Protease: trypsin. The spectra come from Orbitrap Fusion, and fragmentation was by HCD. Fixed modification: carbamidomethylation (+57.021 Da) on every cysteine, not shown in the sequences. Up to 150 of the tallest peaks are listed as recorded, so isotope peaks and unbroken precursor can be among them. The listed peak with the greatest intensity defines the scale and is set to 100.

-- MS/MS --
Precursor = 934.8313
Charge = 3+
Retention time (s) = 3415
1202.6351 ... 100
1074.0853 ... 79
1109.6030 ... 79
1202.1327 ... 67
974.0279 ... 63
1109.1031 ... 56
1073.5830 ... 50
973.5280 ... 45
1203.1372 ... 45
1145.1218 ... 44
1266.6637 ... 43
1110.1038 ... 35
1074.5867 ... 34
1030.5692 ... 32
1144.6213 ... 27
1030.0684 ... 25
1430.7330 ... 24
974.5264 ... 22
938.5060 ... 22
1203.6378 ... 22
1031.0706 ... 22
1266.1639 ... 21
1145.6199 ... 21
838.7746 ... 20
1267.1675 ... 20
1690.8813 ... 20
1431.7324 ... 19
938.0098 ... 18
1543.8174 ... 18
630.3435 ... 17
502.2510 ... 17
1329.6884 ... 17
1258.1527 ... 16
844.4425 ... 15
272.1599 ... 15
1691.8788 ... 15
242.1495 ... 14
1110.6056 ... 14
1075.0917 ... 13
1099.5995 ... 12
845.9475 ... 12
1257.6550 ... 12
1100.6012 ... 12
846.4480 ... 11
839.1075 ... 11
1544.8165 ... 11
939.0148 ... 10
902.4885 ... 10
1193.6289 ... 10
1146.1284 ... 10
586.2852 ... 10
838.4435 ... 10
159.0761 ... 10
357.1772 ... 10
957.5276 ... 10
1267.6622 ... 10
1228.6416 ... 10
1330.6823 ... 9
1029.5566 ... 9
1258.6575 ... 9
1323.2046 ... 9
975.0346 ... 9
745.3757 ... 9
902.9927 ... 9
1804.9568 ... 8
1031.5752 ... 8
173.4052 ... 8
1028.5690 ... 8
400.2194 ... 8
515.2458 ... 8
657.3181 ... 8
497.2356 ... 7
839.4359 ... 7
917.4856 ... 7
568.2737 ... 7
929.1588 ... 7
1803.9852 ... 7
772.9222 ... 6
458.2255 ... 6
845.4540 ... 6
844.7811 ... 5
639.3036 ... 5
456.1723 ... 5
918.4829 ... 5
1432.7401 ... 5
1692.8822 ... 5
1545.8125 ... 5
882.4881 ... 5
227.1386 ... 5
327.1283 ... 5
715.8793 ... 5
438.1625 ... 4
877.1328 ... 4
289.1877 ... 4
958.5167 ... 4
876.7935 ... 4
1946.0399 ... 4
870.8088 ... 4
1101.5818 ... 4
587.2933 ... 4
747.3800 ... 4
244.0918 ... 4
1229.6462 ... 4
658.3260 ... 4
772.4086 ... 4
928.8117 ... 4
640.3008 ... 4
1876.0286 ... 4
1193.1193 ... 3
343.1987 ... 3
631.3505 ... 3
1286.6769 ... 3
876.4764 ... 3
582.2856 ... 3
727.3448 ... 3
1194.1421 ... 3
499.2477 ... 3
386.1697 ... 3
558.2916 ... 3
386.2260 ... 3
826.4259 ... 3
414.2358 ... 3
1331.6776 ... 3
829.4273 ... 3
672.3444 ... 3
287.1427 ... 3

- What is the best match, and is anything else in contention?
  SALQN(+0.98)AASIAALFLTTEAAIVDKPEEK
Conf.: secure, 99%

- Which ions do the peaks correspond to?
  y4: 502.2510
y5: 630.3435
y6: 745.3757
y7: 844.4425
y8: 957.5276
y9: 1028.5690
y10: 1099.5995
y11: 1228.6416
y12: 1329.6884
y13: 1430.7330
y13^2+: 715.8793
y14: 1543.8174
y14^2+: 772.4086
y15: 1690.8813
y15^2+: 845.9475
y16: 1803.9852
y16^2+: 902.4885
y17^2+: 938.0098
y18: 1946.0399
y18^2+: 973.5280
y19^2+: 1030.0684
y20^2+: 1073.5830
y21^2+: 1109.1031
y22^2+: 1144.6213
y23^2+: 1202.1327
y24^2+: 1266.1639
b2: 159.0761
b3: 272.1599
b4: 400.2194
b5: 515.2458
b6: 586.2852
b7: 657.3181
y7-H2O: 826.4259
y23-H2O^2+: 1193.1193
y23-NH3^2+: 1193.6289
y24-NH3^2+: 1257.6550
b5-H2O: 497.2356
b6-H2O: 568.2737
b7-H2O: 639.3036
a6: 558.2916
parent-NH3^3+: 929.1588
internal LQ: 242.1495
internal QN(+0.98): 244.0918
internal VDK: 343.1987
internal LQN(+0.98): 357.1772
internal QN(+0.98)AA: 386.1697
b6 isotope: 587.2933
y5 isotope: 631.3505
b7 isotope: 658.3260
y15^2+ isotope: 846.4480
y16^2+ isotope: 902.9927
y17^2+ isotope: 938.5060
y17^2+ 2nd isotope: 939.0148
y18^2+ isotope: 974.0279
y18^2+ 2nd isotope: 974.5264
y18^2+ 3rd isotope: 975.0346
y19^2+ isotope: 1030.5692
y19^2+ 2nd isotope: 1031.0706
y19^2+ 3rd isotope: 1031.5752
y20^2+ isotope: 1074.0853
y20^2+ 2nd isotope: 1074.5867
y20^2+ 3rd isotope: 1075.0917
y10 isotope: 1100.6012
y21^2+ isotope: 1109.6030
y21^2+ 2nd isotope: 1110.1038
y21^2+ 3rd isotope: 1110.6056
y22^2+ isotope: 1145.1218
y22^2+ 2nd isotope: 1145.6199
y22^2+ 3rd isotope: 1146.1284
y23^2+ isotope: 1202.6351
y23^2+ 2nd isotope: 1203.1372
y23^2+ 3rd isotope: 1203.6378
y11 isotope: 1229.6462
y24-NH3^2+ isotope: 1258.1527
y24-NH3^2+ 2nd isotope: 1258.6575
y24^2+ isotope: 1266.6637
y24^2+ 2nd isotope: 1267.1675
y24^2+ 3rd isotope: 1267.6622
y12 isotope: 1330.6823
y12 2nd isotope: 1331.6776
y13 isotope: 1431.7324
y13 2nd isotope: 1432.7401
y14 isotope: 1544.8165
y14 2nd isotope: 1545.8125
y15 isotope: 1691.8788
y15 2nd isotope: 1692.8822

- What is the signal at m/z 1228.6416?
  m/z 1228.6416 is y11: the last 11 residues (EAAIVDKPEEK), charge 1+.

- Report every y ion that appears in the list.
  y4, y5, y6, y7, y8, y9, y10, y11, y12, y13, y14, y15, y16, y17, y18, y19, y20, y21, y22, y23 and y24.

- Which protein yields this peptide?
  Chaperonin GroEL (groL2, A0A0D8FWT3), residues 503 to 529.

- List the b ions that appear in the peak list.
  b2, b3, b4, b5, b6 and b7.